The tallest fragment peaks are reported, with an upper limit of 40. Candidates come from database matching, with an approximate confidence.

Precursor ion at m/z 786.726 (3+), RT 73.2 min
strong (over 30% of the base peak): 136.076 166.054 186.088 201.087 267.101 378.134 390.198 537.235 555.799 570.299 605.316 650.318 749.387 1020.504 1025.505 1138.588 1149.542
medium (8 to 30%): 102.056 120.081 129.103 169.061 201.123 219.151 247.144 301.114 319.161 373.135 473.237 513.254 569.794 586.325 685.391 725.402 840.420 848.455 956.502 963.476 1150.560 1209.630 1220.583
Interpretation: GQDIRPVGSDIAEGDVVLM[+15.9949]AGDK - almost certain, 99%
Formula: C98H164N28O37S
Matched intensity: 69%
Backbone bonds with an ion: 14 of 22
Stretches of unproven order: G1-Q2, I4-R5, P6-D10, G21-K23
Assignments: {"b10": 1025.505, "y7": 749.387, "y10": 1020.504, "y6": 650.318, "b5": 570.299, "y5": 537.235, "b11": 1138.588, "y4": 390.198, "internal AE": 201.087, "b12 2+": 605.316, "y11": 1149.542, "b2": 186.088, "y12": 1220.583, "b10 2+": 513.254, "y9": 963.476, "y10-CH4SO": 956.502, "y7-CH4SO": 685.391, "b12": 1209.630, "y3": 319.161, "b11 2+": 569.794, "y8": 848.455, "y9-H2O 2+": 473.237, "imm E": 102.056, "b3": 301.114, "b2-NH3": 169.061, "y1-H2O": 129.103, "internal AEGD": 373.135}

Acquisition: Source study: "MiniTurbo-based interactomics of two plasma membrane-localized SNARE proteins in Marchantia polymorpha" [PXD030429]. Sample species: Marchantia polymorpha. The protein sample was treated with trypsin for digestion. Instrument used: Q Exactive. Fragmentation used: HCD.